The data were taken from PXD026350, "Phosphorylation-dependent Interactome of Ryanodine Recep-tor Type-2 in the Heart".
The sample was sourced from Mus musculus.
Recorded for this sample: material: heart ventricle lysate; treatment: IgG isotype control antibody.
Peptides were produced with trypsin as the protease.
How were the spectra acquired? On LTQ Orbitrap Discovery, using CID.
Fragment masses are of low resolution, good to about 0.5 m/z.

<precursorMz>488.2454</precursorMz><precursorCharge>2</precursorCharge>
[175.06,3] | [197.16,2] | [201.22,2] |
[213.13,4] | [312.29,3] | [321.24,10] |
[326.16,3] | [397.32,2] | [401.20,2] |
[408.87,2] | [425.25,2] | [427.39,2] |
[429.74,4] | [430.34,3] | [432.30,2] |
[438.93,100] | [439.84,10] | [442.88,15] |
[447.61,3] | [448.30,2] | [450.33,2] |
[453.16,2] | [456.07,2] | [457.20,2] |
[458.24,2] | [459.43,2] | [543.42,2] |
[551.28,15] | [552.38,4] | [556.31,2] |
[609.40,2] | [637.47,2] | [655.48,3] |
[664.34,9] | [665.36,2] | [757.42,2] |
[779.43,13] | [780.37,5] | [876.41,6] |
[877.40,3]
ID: VPDITEC[Propionamide]K
Posterior probability: 75%
Alternatives: none found
Matched peaks:
[175.06,3] "?" | [197.16,2] "?" | [201.22,2] "?" |
[213.13,4] "?" | [312.29,3] "b3" | [321.24,10] "y2" |
[326.16,3] "?" | [397.32,2] "a4" | [401.20,2] "?" |
[408.87,2] "?" | [425.25,2] "?" | [427.39,2] "?" |
[429.74,4] "?" | [430.34,3] "?" | [432.30,2] "y3-H2O" |
[438.93,100] "y7^2" | [439.84,10] "?" | [442.88,15] "?" |
[447.61,3] "?" | [448.30,2] "?" | [450.33,2] "?" |
[453.16,2] "?" | [456.07,2] "?" | [457.20,2] "?" |
[458.24,2] "?" | [459.43,2] "?" | [543.42,2] "?" |
[551.28,15] "y4" | [552.38,4] "y4 13C" | [556.31,2] "?" |
[609.40,2] "?" | [637.47,2] "?" | [655.48,3] "b6" |
[664.34,9] "y5" | [665.36,2] "y5 13C" | [757.42,2] "?" |
[779.43,13] "y6" | [780.37,5] "y6 13C" | [876.41,6] "y7" |
[877.40,3] "y7 13C"